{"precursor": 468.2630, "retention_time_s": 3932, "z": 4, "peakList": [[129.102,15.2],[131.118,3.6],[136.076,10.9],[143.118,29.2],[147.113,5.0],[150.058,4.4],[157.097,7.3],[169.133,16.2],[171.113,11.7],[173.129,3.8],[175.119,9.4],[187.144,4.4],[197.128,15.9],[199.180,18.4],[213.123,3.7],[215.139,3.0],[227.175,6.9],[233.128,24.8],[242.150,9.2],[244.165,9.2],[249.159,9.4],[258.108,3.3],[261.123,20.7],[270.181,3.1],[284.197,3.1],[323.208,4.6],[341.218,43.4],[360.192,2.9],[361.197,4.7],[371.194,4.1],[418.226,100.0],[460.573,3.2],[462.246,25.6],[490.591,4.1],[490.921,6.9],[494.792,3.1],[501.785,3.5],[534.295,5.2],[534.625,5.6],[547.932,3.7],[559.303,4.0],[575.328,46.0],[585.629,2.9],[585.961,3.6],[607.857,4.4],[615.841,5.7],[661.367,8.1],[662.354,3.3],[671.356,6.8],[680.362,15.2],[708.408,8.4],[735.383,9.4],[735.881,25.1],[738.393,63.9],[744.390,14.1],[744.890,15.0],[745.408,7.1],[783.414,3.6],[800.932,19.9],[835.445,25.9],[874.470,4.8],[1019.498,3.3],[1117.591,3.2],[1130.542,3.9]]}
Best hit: VGIIQEIDKEEFKPPK
Probability correct: 99%
Mods: none; Molecular formula: C86H140N20O26; Calculated mass: 1869.0248 Da; Matched intensity: 31%; Cleavages seen: 11 of 15; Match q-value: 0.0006; Species: Giardia intestinalis; Precursor neutral mass: 1869.023 Da; Peptide ends: one end was not made by the enzyme
Interpreted peaks: 341.218 = y3; 735.881 = y12-NH3^2; 800.932 = y13^2; 129.102 = a2; 680.362 = y11^2; 744.890 = y12^2 13C; 744.390 = y12^2; 171.113 = y3^2; 735.383 = y12-H2O^2; 244.165 = y2; 157.097 = b2; 671.356 = y11-H2O^2; 615.841 = y10^2; 534.625 = y13^3 13C; 534.295 = y13^3; 147.113 = y1; 874.470 = y7; 323.208 = y3-H2O; 371.194 = internal IQE; 559.303 = y9^2; 501.785 = y8^2; 1117.591 = y9; 284.197 = internal GII; 270.181 = b3

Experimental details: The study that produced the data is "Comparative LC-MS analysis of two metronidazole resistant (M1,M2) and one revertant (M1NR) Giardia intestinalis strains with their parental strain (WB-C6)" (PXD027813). The sample comes from Giardia lamblia ATCC 50803. Recorded for this sample: material: trophozoite cells; medium: TYI-S-33; strain: WB-C6; genotype: parental, metronidazole sensitive. enzyme=trypsin. The mass spectrometer used was Q Exactive Plus, with HCD as the fragmentation method.